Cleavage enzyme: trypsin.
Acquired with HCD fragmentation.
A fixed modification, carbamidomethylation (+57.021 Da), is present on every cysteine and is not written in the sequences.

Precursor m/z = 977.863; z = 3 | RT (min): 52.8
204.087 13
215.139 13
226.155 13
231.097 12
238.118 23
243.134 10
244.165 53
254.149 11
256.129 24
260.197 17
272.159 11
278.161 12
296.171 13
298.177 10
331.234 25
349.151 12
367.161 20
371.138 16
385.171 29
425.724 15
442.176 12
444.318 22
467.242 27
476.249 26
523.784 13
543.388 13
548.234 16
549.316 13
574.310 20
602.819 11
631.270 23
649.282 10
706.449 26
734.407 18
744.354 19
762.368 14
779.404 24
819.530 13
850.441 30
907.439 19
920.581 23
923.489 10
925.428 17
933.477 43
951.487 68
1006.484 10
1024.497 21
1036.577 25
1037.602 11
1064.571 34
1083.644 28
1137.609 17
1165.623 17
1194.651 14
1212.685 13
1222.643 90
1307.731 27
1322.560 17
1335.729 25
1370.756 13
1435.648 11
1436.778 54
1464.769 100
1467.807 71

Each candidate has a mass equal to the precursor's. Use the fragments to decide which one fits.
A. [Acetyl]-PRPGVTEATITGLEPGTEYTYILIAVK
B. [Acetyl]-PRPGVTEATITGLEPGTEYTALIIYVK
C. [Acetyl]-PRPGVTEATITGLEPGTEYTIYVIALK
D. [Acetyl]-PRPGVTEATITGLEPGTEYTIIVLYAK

Choice C ([Acetyl]-PRPGVTEATITGLEPGTEYTIYVIALK).

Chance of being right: 99%
Fragment matches: 260.197 y2 | 331.234 y3 | 444.318 y4 | 543.388 y5 | 706.449 y6 | 819.530 y7 | 920.581 y8 | 1083.644 y9 | 1212.685 y10 | 1370.756 y12 | 1467.807 y13 | 734.407 y13^2 | 296.171 b2 | 549.316 b5 | 779.404 b7 | 850.441 b8 | 425.724 b8^2 | 951.487 b9 | 476.249 b9^2 | 1064.571 b10 | 1165.623 b11 | 1222.643 b12 | 1335.729 b13 | 1464.769 b14 | 278.161 b2-18 | 933.477 b9-18 | 467.242 b9-18^2 | 523.784 b10-18^2 | 574.310 b11-18^2 | 602.819 b12-18^2 | 923.489 a9 | 1036.577 a10 | 1194.651 a12 | 1307.731 a13 | 1436.778 a14 | 215.139 internal TI | 231.097 internal TE | 238.118 internal PGT-18 | 243.134 internal LE | 254.149 internal PGV | 256.129 internal PGT | 272.159 internal ITG | 385.171 internal EPGT | 548.234 internal PGTEY | 649.282 internal PGTEYT